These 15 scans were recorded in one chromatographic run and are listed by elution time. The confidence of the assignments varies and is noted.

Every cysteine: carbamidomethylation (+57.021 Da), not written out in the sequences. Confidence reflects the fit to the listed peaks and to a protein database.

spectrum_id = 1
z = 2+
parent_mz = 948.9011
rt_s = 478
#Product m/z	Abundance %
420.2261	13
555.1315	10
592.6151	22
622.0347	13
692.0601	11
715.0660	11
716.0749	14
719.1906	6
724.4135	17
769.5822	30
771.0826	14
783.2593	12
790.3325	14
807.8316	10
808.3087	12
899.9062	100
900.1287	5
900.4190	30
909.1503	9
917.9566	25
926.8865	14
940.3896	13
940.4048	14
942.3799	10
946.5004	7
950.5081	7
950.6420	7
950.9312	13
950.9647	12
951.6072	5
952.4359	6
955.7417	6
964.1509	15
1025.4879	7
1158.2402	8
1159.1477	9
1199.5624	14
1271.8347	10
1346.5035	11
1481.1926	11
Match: S(ph)RTGSESSQTGTSTTSSR - 0.25; or SRTGS(ph)ESSQTGTSTTSSR - 0.15; or SRT(ph)GSESSQTGTSTTSSR - 0.10
The site of the modification is ambiguous.
Identified fragments, assuming the first:
899.9062: precursor-98^2
940.3896: precursor-17^2
1025.4879: y(10)
1199.5624: y(12)
1346.5035: b(13)

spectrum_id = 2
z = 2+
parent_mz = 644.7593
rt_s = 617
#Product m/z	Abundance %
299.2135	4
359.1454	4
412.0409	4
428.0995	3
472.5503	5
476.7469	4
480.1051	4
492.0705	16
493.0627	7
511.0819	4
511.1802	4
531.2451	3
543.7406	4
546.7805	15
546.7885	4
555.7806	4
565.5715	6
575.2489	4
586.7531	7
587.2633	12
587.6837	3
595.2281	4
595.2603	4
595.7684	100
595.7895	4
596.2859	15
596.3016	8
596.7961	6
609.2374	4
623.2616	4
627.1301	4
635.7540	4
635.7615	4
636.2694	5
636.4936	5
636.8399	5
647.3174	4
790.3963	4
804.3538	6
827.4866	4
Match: APVS(ph)GSRS(ph)PDR - 0.45; or APVSGS(ph)RS(ph)PDR - 0.40; or APVS(ph)GS(ph)RSPDR - 0.05
The site of the modification is ambiguous.
Identified fragments, assuming the first:
511.1802: y(8)^2
595.7684: precursor-98^2
609.2374: y(10)^2
635.7540: precursor-18^2
804.3538: b(8)-98

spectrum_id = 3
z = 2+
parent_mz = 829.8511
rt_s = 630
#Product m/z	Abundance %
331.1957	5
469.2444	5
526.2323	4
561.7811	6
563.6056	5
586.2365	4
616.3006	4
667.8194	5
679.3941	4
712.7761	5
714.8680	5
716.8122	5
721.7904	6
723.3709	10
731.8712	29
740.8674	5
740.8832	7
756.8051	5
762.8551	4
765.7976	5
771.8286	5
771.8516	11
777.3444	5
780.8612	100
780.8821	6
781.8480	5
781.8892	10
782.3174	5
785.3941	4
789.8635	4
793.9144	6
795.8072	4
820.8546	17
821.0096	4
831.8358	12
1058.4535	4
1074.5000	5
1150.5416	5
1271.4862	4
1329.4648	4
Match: RRPES(ph)APAESS(ph)PSK - 0.65; or RRPES(ph)APAES(ph)SPSK - 0.15; or RRPES(ph)APAESSPS(ph)K - 0.05
The site of the modification is ambiguous.
Identified fragments, assuming the first:
331.1957: y(3)
616.3006: y(6)-98
756.8051: b(13)^2
777.3444: b(6)
780.8612: precursor-98^2
820.8546: precursor-18^2
1329.4648: y(12)-17

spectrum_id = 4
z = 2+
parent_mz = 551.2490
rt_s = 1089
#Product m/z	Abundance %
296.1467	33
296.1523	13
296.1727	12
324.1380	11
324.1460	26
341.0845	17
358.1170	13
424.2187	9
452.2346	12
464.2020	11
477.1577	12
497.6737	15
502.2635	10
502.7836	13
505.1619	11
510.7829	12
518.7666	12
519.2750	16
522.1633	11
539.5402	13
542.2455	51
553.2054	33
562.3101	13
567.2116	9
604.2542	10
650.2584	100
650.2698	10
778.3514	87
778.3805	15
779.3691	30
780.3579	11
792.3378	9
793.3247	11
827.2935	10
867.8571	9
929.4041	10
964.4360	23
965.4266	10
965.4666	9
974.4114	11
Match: HWKPYY(ph)K - 0.60; or HWKPY(ph)YK - 0.35
The site of the modification is ambiguous.
Identified fragments, assuming the first:
296.1523: a(2)
324.1460: b(2)
452.2346: b(3)
502.2635: precursor-98^2
542.2455: precursor-18^2
553.2054: y(3)
650.2584: y(4)
778.3514: y(5)
964.4360: y(6)

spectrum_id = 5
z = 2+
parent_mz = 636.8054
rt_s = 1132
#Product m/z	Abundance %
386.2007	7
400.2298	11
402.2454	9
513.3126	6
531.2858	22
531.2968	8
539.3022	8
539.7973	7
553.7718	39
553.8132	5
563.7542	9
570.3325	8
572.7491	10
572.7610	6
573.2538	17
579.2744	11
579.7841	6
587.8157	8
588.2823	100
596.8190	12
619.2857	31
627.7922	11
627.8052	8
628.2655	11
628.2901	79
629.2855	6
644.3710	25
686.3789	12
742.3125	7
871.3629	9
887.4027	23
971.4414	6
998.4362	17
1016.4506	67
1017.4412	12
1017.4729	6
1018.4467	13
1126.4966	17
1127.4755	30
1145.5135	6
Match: KQEY(ph)LEVQR - 0.99
Mods: phosphorylation on Y4 | Calculated mass: 1271.5911 Da | Bond coverage: 6 of 8
Identified fragments:
386.2007: b(3)
402.2454: y(3)
531.2858: y(4)
563.7542: y(8)-18^2
572.7610: y(8)^2
587.8157: precursor-98^2
627.7922: precursor-18^2
628.2901: precursor-17^2
644.3710: y(5)
742.3125: b(5)
871.3629: b(6)
887.4027: y(6)
998.4362: y(7)-18
1016.4506: y(7)
1126.4966: y(8)-18
1127.4755: y(8)-17

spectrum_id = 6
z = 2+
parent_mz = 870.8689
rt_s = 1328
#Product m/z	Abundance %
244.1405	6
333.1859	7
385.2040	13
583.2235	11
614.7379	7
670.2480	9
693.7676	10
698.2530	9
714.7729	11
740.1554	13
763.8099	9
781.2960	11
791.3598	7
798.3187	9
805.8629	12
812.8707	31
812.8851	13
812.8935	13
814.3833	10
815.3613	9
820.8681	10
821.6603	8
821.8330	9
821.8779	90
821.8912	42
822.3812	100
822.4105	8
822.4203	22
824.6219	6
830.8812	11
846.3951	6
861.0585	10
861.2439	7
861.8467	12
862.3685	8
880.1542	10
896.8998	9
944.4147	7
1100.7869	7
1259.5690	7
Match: SRAS(ph)TDVEMTSSAYR - 0.55; or S(ph)RASTDVEMTSSAYR - 0.20; or SRAST(ph)DVEMTSSAYR - 0.10
The site of the modification is ambiguous.
Identified fragments, assuming the first:
244.1405: b(2)
583.2235: b(5)
614.7379: b(11)-17^2
693.7676: b(13)-17^2
698.2530: b(6)
821.8779: precursor-98^2
822.3812: precursor-98^2 M+1
944.4147: y(8)
1259.5690: y(11)

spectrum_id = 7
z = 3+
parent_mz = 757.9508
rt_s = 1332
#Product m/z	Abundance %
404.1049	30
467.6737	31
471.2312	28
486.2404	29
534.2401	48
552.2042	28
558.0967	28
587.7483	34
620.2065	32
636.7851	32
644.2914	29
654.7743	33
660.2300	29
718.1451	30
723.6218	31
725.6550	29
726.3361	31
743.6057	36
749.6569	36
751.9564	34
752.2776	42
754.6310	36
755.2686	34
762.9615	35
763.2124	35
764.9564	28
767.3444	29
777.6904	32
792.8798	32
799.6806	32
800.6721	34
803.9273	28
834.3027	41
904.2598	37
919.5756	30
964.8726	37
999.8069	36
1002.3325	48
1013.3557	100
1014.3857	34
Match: VFDDESDEKEDEEY(ph)ADEK - 0.60
Identified fragments:
751.9564: precursor-18^3
752.2776: precursor-17^3
834.3027: y(6)
1013.3557: y(16)^2

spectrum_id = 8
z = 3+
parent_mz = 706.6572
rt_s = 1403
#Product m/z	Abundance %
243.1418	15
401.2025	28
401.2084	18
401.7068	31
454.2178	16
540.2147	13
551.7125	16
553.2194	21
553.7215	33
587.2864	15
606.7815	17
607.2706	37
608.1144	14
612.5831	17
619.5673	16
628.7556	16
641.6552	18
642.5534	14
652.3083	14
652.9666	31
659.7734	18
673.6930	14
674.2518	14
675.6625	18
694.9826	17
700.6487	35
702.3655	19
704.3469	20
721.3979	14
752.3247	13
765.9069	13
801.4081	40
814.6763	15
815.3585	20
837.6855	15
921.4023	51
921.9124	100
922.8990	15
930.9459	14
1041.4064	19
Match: YLTNEREPY(ph)APGTEGNVK - 0.55; or YLT(ph)NEREPYAPGTEGNVK - 0.05
The site of the modification is ambiguous.
Identified fragments, assuming the first:
401.2084: y(8)^2
700.6487: precursor-18^3
704.3469: y(7)
801.4081: y(8)
921.4023: y(16)^2

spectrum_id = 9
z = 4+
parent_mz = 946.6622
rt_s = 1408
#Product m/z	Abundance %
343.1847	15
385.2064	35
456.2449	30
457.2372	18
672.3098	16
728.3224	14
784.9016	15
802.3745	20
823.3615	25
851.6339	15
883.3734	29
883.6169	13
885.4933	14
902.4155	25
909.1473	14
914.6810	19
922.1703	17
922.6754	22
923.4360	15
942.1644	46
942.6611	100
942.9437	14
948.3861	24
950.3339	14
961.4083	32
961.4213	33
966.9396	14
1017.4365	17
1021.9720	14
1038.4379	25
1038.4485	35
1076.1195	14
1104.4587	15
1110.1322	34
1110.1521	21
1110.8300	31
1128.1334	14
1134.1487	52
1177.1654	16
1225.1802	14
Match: VGVEASEETPQTSSSSARPGTPSDHQSQEAS(ph)QFER - 0.15; or VGVEASEETPQTSSSSARPGT(ph)PSDHQSQEASQFER - 0.10; or VGVEASEETPQTS(ph)SSSARPGTPSDHQSQEASQFER - 0.05; or VGVEASEETPQTSS(ph)SSARPGTPSDHQSQEASQFER - 0.05
The site of the modification is ambiguous.
Identified fragments, assuming the first:
385.2064: b(4)
456.2449: b(5)
672.3098: b(7)
902.4155: b(9)
922.1703: precursor-98^4
942.1644: precursor-18^4
961.4213: y(26)^3
1104.4587: y(19)^2
1110.1322: y(30)^3

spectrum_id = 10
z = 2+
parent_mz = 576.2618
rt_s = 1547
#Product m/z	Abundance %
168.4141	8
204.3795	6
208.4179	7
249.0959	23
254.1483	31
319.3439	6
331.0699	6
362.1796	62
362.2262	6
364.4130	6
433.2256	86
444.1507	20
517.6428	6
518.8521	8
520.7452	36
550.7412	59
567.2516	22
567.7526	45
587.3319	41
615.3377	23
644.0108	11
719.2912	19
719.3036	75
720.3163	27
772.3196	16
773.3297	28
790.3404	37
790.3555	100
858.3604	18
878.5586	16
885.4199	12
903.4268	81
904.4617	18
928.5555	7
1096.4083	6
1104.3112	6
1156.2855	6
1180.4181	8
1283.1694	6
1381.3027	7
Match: (pyro)-QHLASIY(ph)EK - 0.99
Mods: cyclisation to pyroglutamate on the N-terminus and phosphorylation on Y7 | Calculated mass: 1150.5060 Da | Bond coverage: 4 of 8
Identified fragments:
249.0959: b(2)
362.1796: b(3)
433.2256: b(4)
444.1507: internal SIY(ph)
520.7452: y(8)^2
567.2516: precursor-18^2
567.7526: precursor-17^2
719.3036: y(5)
772.3196: y(6)-18
790.3404: y(6)
858.3604: b(7)-18
885.4199: y(7)-18
903.4268: y(7)

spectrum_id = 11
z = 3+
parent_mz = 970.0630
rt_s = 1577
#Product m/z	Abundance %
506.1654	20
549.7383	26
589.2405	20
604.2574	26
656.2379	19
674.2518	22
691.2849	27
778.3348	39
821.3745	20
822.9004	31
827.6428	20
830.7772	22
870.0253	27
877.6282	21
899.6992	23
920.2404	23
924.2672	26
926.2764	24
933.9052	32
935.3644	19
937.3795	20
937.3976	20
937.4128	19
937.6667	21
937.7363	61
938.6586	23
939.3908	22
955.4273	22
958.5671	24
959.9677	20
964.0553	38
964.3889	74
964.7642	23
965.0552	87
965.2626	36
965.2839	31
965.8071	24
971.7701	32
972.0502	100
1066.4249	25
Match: VDSSTNSSPS(ph)PQQSESLS(ph)PAHTSDFR - 0.15; or VDSSTNSS(ph)PSPQQSESLS(ph)PAHTSDFR - 0.10; or VDSSTNSSPS(ph)PQQSESLSPAHTS(ph)DFR - 0.05
The site of the modification is ambiguous.
Identified fragments, assuming the first:
604.2574: b(6)
674.2518: b(7)-17
691.2849: b(7)
778.3348: b(8)
933.9052: y(16)^2
937.3976: precursor-98^3
937.7363: precursor-98^3 M+1
964.0553: precursor-18^3
964.3889: precursor-17^3

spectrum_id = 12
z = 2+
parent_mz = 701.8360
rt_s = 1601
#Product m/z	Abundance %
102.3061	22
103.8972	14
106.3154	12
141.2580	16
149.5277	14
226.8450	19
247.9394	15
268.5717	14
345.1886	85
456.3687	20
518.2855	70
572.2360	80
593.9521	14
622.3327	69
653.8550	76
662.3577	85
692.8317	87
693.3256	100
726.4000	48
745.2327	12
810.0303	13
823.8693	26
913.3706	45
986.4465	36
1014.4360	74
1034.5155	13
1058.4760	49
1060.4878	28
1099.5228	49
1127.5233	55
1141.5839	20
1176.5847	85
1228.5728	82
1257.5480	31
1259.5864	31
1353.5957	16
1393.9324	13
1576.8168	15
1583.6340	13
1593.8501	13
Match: TSRPSIY(ph)ELEK - 0.85
Mods: phosphorylation on Y7 | Calculated mass: 1401.6541 Da | Bond coverage: 4 of 10
Identified fragments:
345.1886: b(3)
518.2855: y(4)
692.8317: precursor-18^2
693.3256: precursor-17^2
986.4465: a(8)
1014.4360: b(8)
1058.4760: y(8)
1099.5228: a(9)
1127.5233: b(9)

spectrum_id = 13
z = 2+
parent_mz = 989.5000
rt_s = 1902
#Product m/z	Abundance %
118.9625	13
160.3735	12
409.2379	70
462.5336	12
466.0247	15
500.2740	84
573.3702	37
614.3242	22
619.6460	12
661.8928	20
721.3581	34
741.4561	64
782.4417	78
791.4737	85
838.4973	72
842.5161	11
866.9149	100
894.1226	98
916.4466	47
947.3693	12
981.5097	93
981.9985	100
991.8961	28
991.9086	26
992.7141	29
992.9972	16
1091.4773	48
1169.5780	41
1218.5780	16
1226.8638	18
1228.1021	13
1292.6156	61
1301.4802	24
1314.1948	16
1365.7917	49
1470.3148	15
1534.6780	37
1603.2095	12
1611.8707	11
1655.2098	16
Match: KLEEGGPVY(ph)SPPAEVVVK - 0.65; or KLEEGGPVYS(ph)PPAEVVVK - 0.25
The site of the modification is ambiguous.
Identified fragments, assuming the first:
500.2740: b(4)
573.3702: y(5)
614.3242: b(6)
741.4561: y(7)
838.4973: y(8)
866.9149: b(16)^2
916.4466: b(17)^2
1534.6780: b(14)

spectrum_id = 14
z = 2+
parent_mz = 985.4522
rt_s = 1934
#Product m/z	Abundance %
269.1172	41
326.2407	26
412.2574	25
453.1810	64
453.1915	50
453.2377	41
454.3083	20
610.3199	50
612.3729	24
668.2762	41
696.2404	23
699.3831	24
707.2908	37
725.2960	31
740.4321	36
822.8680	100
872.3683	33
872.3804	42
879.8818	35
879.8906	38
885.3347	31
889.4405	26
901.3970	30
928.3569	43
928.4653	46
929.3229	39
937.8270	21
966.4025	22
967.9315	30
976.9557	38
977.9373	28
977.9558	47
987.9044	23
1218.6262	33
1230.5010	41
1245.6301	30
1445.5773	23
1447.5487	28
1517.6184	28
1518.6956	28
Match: VLLQASQDENFGNTT(ph)PR - 0.80; or VLLQASQDENFGNT(ph)TPR - 0.15
The site of the modification is ambiguous.
Identified fragments, assuming the first:
326.2407: b(3)
453.1810: y(3)
454.3083: b(4)
612.3729: b(6)
668.2762: y(5)
707.2908: y(6)-18
725.2960: y(6)
740.4321: b(7)
872.3683: y(7)
976.9557: precursor-17^2
1230.5010: y(10)
1245.6301: b(11)
1445.5773: y(12)

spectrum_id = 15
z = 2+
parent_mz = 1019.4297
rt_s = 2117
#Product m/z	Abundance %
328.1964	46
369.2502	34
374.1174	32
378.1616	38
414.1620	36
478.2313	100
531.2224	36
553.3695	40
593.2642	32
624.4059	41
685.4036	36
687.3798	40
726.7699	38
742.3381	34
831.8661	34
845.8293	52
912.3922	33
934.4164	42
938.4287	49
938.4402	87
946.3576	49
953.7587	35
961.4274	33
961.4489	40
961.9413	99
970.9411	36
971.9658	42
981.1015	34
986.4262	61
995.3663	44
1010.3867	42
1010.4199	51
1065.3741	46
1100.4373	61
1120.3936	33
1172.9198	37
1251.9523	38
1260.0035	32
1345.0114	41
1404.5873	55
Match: QSYVDTS(ph)PAAPVSYADMR - 0.40; or QSYVDT(ph)SPAAPVSYADMR - 0.15
The site of the modification is ambiguous.
Identified fragments, assuming the first:
478.2313: b(4)
593.2642: b(5)
938.4402: y(8)
1010.4199: precursor-18^2
1100.4373: b(10)

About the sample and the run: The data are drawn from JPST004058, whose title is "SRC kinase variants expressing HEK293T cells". Organism(s): Homo sapiens. Sample conditions: strain: HEK293T; material: cell lysate; extract: TiO2 phosphopeptide enrichment. Proteolytic enzyme: trypsin.